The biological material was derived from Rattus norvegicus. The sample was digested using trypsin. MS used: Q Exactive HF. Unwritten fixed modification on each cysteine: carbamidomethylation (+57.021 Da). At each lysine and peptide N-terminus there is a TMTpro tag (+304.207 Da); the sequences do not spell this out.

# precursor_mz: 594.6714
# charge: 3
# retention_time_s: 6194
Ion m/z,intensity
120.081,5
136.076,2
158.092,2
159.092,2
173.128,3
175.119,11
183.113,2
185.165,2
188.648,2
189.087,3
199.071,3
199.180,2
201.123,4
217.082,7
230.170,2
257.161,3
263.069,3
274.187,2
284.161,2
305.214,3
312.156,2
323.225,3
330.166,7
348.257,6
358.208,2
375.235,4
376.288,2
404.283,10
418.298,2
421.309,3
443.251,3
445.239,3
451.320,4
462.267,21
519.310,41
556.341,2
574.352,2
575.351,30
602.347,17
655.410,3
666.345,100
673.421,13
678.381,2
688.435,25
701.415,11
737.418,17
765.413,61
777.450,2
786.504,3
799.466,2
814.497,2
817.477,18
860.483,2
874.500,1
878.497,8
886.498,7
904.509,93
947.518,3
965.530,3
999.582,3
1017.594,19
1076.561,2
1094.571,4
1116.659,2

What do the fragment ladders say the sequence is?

Since the precursor at m/z 594.6714 has charge 3+, its neutral mass is 1780.992 Da.

The y-ion series, read from the C-terminus, with a start of 19.018 (water plus a proton):
y1 175.119: +156.101 = R
y2 274.187: +99.068 = V
y3 375.235: +101.048 = T
y4 462.267: +87.032 = S
y5 575.351: +113.084 = L/I
y6 688.435: +113.084 = L/I
y7 817.477: +129.042 = E
y8 904.509: +87.032 = S
y9 1017.594: +113.085 = L/I
y10 1116.659: +99.065 = V
Remaining mass between the last y ion and MH+: 665.34 = a gap, not read here

b series read N-terminus first; origin at a proton (1.007):
b1 404.283: +403.276 = V with the terminal +304.21
b2 519.310: +115.027 = D
b3 666.345: +147.035 = M(+15.99)
b4 765.413: +99.068 = V
b5 878.497: +113.084 = L/I
b6 965.530: +87.033 = S
b7 1094.571: +129.041 = E

Result: VDM[Oxidation]VISELISTVR, 1780.993 Da (calculated). The ladders do not distinguish L from I.

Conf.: 0.99
Fragment matches:
b3: 666.345
y8: 904.509
b4: 765.413
b2: 519.310
y5: 575.351
y6: 688.435
y4: 462.267
y9: 1017.594
y7: 817.477
b3-CH4SO: 602.347
a4: 737.418
y1: 175.119
b4-CH4SO: 701.415
b1: 404.283
b5: 878.497
y8-H2O: 886.498
int. ISE: 330.166
int. SE: 217.082
int. IS: 201.123
b7: 1094.571
y3: 375.235
whole tag: 305.214
b6: 965.530
b6-H2O: 947.518
y2-NH3: 257.161
int. ST: 189.087
int. ISEL: 443.251
y4-NH3: 445.239
int. SE-H2O: 199.071
int. IS-CO: 173.128
int. DM[Oxidation]: 263.069
y9-H2O: 999.582
y2: 274.187
a1: 376.288
y7-H2O: 799.466
b5-CH4SO: 814.497
int. ISE-H2O: 312.156
int. IS-H2O: 183.113
b5-H2O: 860.483
y10: 1116.659
b7-H2O: 1076.561
y3-NH3: 358.208
y1-NH3: 158.092